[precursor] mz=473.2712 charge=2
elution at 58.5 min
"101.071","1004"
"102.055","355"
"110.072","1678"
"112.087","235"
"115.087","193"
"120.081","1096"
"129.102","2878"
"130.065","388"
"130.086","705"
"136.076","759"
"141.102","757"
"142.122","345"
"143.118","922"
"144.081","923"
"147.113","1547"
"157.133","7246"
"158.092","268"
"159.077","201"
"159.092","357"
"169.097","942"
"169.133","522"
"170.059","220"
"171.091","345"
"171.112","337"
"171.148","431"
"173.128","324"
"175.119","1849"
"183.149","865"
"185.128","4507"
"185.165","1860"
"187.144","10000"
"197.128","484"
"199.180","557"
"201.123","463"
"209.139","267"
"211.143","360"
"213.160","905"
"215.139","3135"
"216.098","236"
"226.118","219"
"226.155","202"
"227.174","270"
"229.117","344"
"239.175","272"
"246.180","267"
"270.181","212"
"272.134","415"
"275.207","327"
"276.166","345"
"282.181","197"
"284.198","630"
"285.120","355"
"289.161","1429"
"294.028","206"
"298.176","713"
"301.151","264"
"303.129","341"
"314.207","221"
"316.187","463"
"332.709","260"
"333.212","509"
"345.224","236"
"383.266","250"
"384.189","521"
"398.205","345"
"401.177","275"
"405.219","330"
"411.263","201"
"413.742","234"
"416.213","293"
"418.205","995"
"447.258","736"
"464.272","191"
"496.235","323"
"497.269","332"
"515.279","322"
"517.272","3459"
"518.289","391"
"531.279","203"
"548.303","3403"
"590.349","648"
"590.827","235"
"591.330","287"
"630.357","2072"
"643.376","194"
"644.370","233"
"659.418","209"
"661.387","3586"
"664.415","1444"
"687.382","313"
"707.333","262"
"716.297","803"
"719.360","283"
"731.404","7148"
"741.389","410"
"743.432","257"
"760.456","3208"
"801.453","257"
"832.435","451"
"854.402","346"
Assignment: TLTLVENR
ID confidence: almost certain
Modified residues: none; Formula: C40H72N12O14; Calculated mass: 944.5291 Da; Error: -1.3 ppm; Backbone bonds with an ion: 6 of 7; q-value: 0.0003; Protein: Immunoglobulin superfamily member 3 (Igsf3, Q6ZQA6); Protein positions: 688-695; Precursor neutral mass: 944.528 Da
What each peak is: 187.144 = a2; 731.404 = y6; 517.272 = y4; 215.139 = b2; 630.357 = y5; 175.119 = y1; 289.161 = y2; 418.205 = y3; 298.176 = b3-18; 197.128 = b2-18; 316.187 = b3; 272.134 = y2-17; 102.055 = E immonium; 401.177 = y3-17; 158.092 = y1-17; 112.087 = R-17 immonium; 413.742 = y7-18^2+; 314.207 = TLV internal; 411.263 = b4-18
Probable co-eluting peptide: ALVITNSVK, 2+, precursor 472.79. Ions: 147.113 = y1; 185.128 = b2; 246.180 = y2; 284.198 = b3; 333.212 = y3; 447.258 = y4; 548.303 = y5; 661.387 = y6; 760.456 = y7

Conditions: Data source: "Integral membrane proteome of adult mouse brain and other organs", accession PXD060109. Source organism: Mus musculus. Sample conditions: genotype: wild type; material: intestine; extract: integral membrane fraction (carbonate-extracted); time: adult. Proteins were proteolysed with trypsin.